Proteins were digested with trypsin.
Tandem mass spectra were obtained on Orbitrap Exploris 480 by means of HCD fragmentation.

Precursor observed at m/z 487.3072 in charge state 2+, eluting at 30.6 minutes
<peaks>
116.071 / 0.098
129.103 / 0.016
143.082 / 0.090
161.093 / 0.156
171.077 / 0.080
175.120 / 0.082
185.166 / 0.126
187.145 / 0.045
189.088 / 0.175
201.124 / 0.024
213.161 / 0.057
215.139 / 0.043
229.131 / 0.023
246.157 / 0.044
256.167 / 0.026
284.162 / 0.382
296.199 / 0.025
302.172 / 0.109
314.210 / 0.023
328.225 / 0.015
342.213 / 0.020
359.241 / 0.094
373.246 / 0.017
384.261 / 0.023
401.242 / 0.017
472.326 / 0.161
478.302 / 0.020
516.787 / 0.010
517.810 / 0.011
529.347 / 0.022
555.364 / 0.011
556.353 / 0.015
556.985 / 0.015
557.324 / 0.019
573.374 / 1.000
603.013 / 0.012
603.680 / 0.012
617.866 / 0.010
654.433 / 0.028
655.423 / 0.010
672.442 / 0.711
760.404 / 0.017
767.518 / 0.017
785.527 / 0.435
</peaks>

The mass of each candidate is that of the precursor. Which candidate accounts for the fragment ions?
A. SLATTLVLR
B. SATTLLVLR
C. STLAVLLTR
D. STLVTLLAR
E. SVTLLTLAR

STLVTLLAR, labeled D. Series b and y, matched ions: 2 for A, 1 for B, 5 for C, 10 for D and 5 for E.

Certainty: 99%
Fragment ions: 175.120 is y1, 246.157 is y2, 359.241 is y3, 472.326 is y4, 573.374 is y5, 672.442 is y6, 785.527 is y7, 189.088 is b2, 302.172 is b3, 401.242 is b4, 229.131 is y2-NH3, 342.213 is y3-NH3, 555.364 is y5-H2O, 556.353 is y5-NH3, 654.433 is y6-H2O, 655.423 is y6-NH3, 767.518 is y7-H2O, 384.261 is y7-H2O²⁺, 171.077 is b2-H2O, 284.162 is b3-H2O, 161.093 is a2, 373.246 is a4, 478.302 is prec-H2O²⁺, 185.166 is int(LV-CO), 187.145 is int(TL-CO), 201.124 is int(VT), 213.161 is int(LV), 215.139 is int(TL), 296.199 is int(TLV-H2O), 314.210 is int(TLV), 328.225 is int(TLL)